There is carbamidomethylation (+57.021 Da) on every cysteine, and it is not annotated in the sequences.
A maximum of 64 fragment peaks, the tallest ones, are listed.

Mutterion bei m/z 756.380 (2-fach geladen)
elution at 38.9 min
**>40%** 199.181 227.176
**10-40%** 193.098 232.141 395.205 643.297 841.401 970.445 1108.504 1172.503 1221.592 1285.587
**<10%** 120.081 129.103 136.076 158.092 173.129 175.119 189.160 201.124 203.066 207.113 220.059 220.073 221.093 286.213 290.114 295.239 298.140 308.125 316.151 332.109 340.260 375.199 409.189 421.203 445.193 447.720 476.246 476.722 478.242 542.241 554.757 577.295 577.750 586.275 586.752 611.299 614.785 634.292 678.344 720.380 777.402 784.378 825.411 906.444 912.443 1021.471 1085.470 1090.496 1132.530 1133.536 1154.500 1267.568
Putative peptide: IILSDEGK[+114.0429]M[+15.9949]YGR 99%
Modifications: a diglycine remnant of ubiquitin on K8 and oxidation on M9 | Calculated mass: 1510.7450 Da | Cleavages seen: 10 of 11 | Neutral mass: 1510.745 Da
Fragment annotation: y1 175.119, y2 232.141, y3 395.205, y4 542.241, y5 784.378, y6 841.401, y6^2 421.203, y7 970.445, y8 1085.470, y9 1172.503, y9^2 586.752, y10 1285.587, y10^2 643.297, b2 227.176, b3 340.260, y1-17 158.092, y4-64 478.242, y5-64 720.380, y6-64 777.402, y7-64 906.444, y7-18^2 476.722, y8-64 1021.471, y9-64 1108.504, y9-18 1154.500, y9-64^2 554.757, y9-18^2 577.750, y10-64 1221.592, y10-18 1267.568, y10-64^2 611.299, y10-18^2 634.292, a2 199.181, int. LS-28 173.129, int. YG-28 193.098, int. LS 201.124, int. SD 203.066, int. YG 221.093, int. LSD-18 298.140, int. LSD 316.151, int. SDE 332.109, int. LSDE 445.193, imm. Y 136.076

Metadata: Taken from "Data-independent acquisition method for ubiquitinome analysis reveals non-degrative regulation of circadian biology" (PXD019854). Taxonomy: Homo sapiens. Recorded for this sample: strain: U2OS; material: cells; treatment: MG132 (proteasome inhibitor); dose: 10 µM; time: 4 h; medium: DMEM with 10% fetal bovine serum; extract: diGly (K-ε-GG) antibody enrichment; fraction: pool P2. The enzyme used for digestion was trypsin. Peptides were fragmented with HCD and the spectra were recorded on Q Exactive.